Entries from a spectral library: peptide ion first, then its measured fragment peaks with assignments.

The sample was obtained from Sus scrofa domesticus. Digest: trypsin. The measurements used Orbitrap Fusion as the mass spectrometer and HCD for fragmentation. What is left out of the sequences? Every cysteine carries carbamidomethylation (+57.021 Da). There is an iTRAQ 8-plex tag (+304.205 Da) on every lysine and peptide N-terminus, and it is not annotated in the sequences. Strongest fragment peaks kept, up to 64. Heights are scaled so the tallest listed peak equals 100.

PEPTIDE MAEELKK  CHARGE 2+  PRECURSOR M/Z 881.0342
• 203.184  100
• 436.248  81 [b1]
• 201.181  80
• 1456.855  79
• 509.298  64
• 305.208  60
• 147.110  58
• 143.101  57
• 141.093  52
• 221.194  50
• 451.313  50 [y1]
• 219.192  49
• 205.190  48
• 765.369  34 [b4]
• 507.286  33 [b2]
• 878.453  33 [b5]
• 636.329  29 [b3]
• 159.104  29
• 139.087  28
• 149.117  27
• 145.112  26
• 223.201  26
• 771.944  25
• 1325.824  23 [y6]
• 145.098  21
• 157.098  20
• 1238.666  20
• 408.252  19 [a1]
• 161.110  17
• 163.111  17
• 173.467  16
• 1236.676  16
• 883.618  15 [y2]
• 770.942  15
• 1310.758  15 [b6]
• 548.372  13
• 769.939  13
• 1614.941  13
• 1006.557  12
• 437.257  11
• 1152.656  11
• 996.702  10 [y3]
• 1125.741  9 [y4]
• 304.225  9
• 1395.741  9
• 1108.587  8
• 1616.999  8
• 1597.925  8
• 663.419  8 [y6²⁺]
• 158.082  8
• 388.286  8
• 719.932  8
• 190.153  8
• 1438.852  7
• 1235.678  7
• 188.110  7
• 1543.874  7
• 110.072  7
• 1090.574  7
• 1542.864  7
• 1107.641  7
• 1394.767  7
• 1615.982  7
• 420.239  7
Estimated confidence: very strong, 99%

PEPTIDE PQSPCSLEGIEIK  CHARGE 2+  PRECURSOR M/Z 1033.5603
• 451.314  100 [y1]
• 203.184  74
• 201.181  63
• 849.399  57
• 147.110  55
• 305.207  52
• 221.194  51
• 141.094  51
• 143.102  47
• 219.191  42
• 173.466  41
• 205.190  40
• 564.398  39 [y2]
• 139.087  38
• 149.117  35
• 175.119  35
• 159.104  29
• 720.358  28
• 223.201  28
• 1762.927  27
• 850.392  27
• 530.321  27 [b2]
• 617.355  27 [b3]
• 863.549  25 [y5]
• 962.484  24
• 491.283  23
• 362.230  22
• 110.071  21
• 145.100  21
• 1761.914  20
• 157.097  20
• 693.438  19 [y3]
• 426.771  17
• 158.081  16
• 475.317  16
• 934.489  16
• 145.110  16
• 163.111  16
• 404.277  15
• 397.164  14
• 371.173  14
• 605.323  13
• 992.585  13 [y6]
• 961.491  13
• 161.111  12
• 1003.504  12
• 1260.623  12 [b9]
• 1000.487  12
• 821.410  12
• 288.202  11
• 1011.155  11
• 160.088  11
• 304.224  11
• 1449.783  11 [y10]
• 308.123  11
• 1004.522  11
• 312.140  10
• 399.172  10
• 258.092  10
• 310.133  10
• 376.245  10
• 589.358  10 [a3]
• 502.322  10 [a2]
• 869.423  10
Estimated confidence: strong, 90%

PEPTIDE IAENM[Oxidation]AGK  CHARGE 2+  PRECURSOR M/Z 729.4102
• 203.183  100
• 418.292  97 [b1]
• 201.180  73
• 305.207  60
• 141.093  58
• 221.194  56
• 147.110  54
• 1089.614  54
• 697.414  50 [precursor-CH4SO²⁺]
• 143.101  50
• 219.190  48
• 159.104  48
• 205.191  47
• 451.312  44 [y1]
• 976.533  43 [y7-CH4SO]
• 489.329  37 [b2]
• 223.201  36
• 854.502  34
• 508.334  33 [y2]
• 157.097  32
• 139.087  30
• 110.072  27
• 149.116  26
• 618.375  25 [b3]
• 732.422  24 [b4]
• 163.111  23
• 173.466  22
• 158.081  22
• 1154.624  22
• 304.224  22
• 145.110  21
• 145.100  21
• 175.119  20
• 390.298  20 [a1]
• 1153.624  17
• 161.111  16
• 776.456  16 [y5-CH4SO]
• 303.193  15
• 905.499  15 [y6-CH4SO]
• 540.281  15
• 427.754  15
• 160.088  15
• 558.294  14
• 579.377  14 [y3]
• 662.404  13
• 1173.605  13
• 1248.721  13
• 323.218  12
• 404.278  12
• 815.449  12 [b5-CH4SO]
• 1247.698  11
• 434.251  11
• 1040.540  11 [y7]
• 216.097  11
• 1231.711  10
• 1230.673  10
• 1250.697  9
• 704.417  9
• 886.498  8
• 590.376  8 [a3]
• 440.219  8
• 950.505  8 [b6]
• 1136.604  8
• 1071.625  8
Estimated confidence: very strong, 99%

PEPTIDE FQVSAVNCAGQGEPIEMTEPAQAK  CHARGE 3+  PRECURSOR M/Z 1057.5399
• 818.501  100 [y5]
• 183.150  48 [PI-CO internal]
• 837.473  47 [b5]
• 340.187  44 [EPI internal]
• 580.337  44 [b2]
• 679.404  42 [b3]
• 936.541  41 [b6]
• 451.314  40 [y1]
• 522.351  33 [y2]
• 211.145  28 [PI internal]
• 452.271  28
• 766.436  26 [b4]
• 1050.587  23 [b7]
• 203.184  17
• 1048.592  16 [y7]
• 297.155  15 [PAQ internal]
• 305.208  14
• 141.093  13
• 143.101  13
• 221.194  13
• 650.411  13 [y3]
• 201.180  13
• 147.110  13
• 605.812  12
• 947.544  12 [y6]
• 219.191  12
• 1179.632  12 [y8]
• 471.229  11
• 186.088  11 [GQ internal]
• 762.380  11
• 1210.614  11 [b8]
• 1281.656  10 [b9]
• 560.308  10
• 1518.814  10 [y11]
• 275.082  9 [NC internal]
• 748.428  9 [b4-H2O]
• 410.237  9
• 409.754  8 [y5²⁺]
• 721.446  8 [y4]
• 1652.785  8 [b13]
• 1308.670  8 [y9]
• 633.385  8 [y3-NH3]
• 554.262  7
• 344.125  7
• 552.348  7 [a2]
• 809.482  7 [a5]
• 929.532  7 [y6-H2O]
• 1338.674  6 [b10]
• 145.112  6
• 374.715  6
• 418.296  6
• 145.098  6
• 701.323  6
• 468.774  6
• 424.283  6 [a1]
• 1466.739  6 [b11]
• 169.097  6 [PA internal]
• 205.191  5
• 223.201  5
• 346.119  5 [NCA internal]
• 600.323  5
• 159.104  5
• 368.194  5 [PAQA internal]
• 243.109  5 [GQG internal]
Estimated confidence: very strong, 99%

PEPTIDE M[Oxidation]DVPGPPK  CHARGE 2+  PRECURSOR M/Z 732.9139
• 503.273  100 [b2-CH4SO]
• 203.184  99
• 799.495  73 [y5]
• 201.180  72
• 110.071  61
• 141.094  59
• 567.268  58 [b2]
• 221.195  58
• 451.312  57 [y1]
• 159.104  54
• 305.207  52 [cleaved tag]
• 143.102  48
• 147.110  48
• 205.191  44
• 219.189  44
• 645.421  43 [y3]
• 175.120  40
• 158.081  37
• 1160.602  36
• 688.430  35
• 173.464  34
• 700.919  34 [precursor-CH4SO²⁺]
• 602.340  34 [b3-CH4SO]
• 163.110  33
• 157.097  33
• 666.337  33 [b3]
• 223.202  31
• 163.096  29
• 139.087  29
• 418.292  26
• 145.099  26
• 189.090  26
• 388.241  25
• 548.369  24 [y2]
• 161.111  23
• 702.438  23 [y4]
• 958.495  21
• 1096.609  21
• 323.213  20
• 216.095  18
• 149.116  17
• 756.412  17 [b5-CH4SO]
• 699.380  17
• 701.411  17
• 657.332  16
• 452.238  16 [b1]
• 145.109  16
• 820.408  16 [b5]
• 638.337  15 [a3]
• 574.337  15
• 1159.642  14
• 504.269  14
• 495.287  14
• 160.087  14
• 183.075  14
• 181.120  14
• 1059.524  13
• 170.100  12
• 619.314  11
• 162.093  11
• 953.468  11
• 452.307  11
• 715.382  11
• 785.384  11
Estimated confidence: very strong, 99%

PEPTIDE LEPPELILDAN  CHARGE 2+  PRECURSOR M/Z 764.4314
• 547.335  100 [b2]
• 870.484  56 [b5]
• 983.568  46 [b6]
• 418.292  34 [b1]
• 133.061  25 [y1]
• 324.156  18 [EPP internal]
• 437.240  16 [PPEL internal]
• 187.072  14 [y2-NH3]
• 229.119  13 [LD internal]
• 204.098  12 [y2]
• 778.436  10
• 519.341  10 [a2]
• 1096.651  10 [b7]
• 550.325  9 [PPELI internal]
• 644.387  8 [b3]
• 199.181  8 [LI-CO internal]
• 305.208  7
• 955.572  7 [a6]
• 227.103  7 [EP internal]
• 908.430  6
• 340.187  6 [PEL internal]
• 409.246  6
• 227.176  6 [LI internal]
• 546.334  6
• 159.077  5
• 322.698  5
• 522.330  5
• 342.203  5 [ILD internal]
• 203.184  5
• 147.110  5
• 141.094  4
• 390.297  4 [a1]
• 538.350  4
• 221.195  4
• 143.102  4
• 300.156  4 [LDA internal]
• 219.191  4
• 201.124  4 [LD-CO internal]
• 869.485  3
• 201.180  3
• 842.489  3 [a5]
• 451.313  3
• 436.248  3
• 296.161  3
• 195.113  3 [PP internal]
• 982.561  3
• 663.409  3 [PPELIL internal]
• 435.748  3
• 325.155  3
• 319.126  3 [y3]
• 417.292  2
• 565.292  2
• 304.226  2
• 145.099  2
• 965.554  2 [b6-H2O]
• 371.226  2
• 1021.511  2
• 205.190  2
• 635.415  2
• 852.470  2 [b5-H2O]
• 981.522  2 [y9]
• 679.372  2
• 435.188  2
• 145.110  1
Estimated confidence: very strong, 99%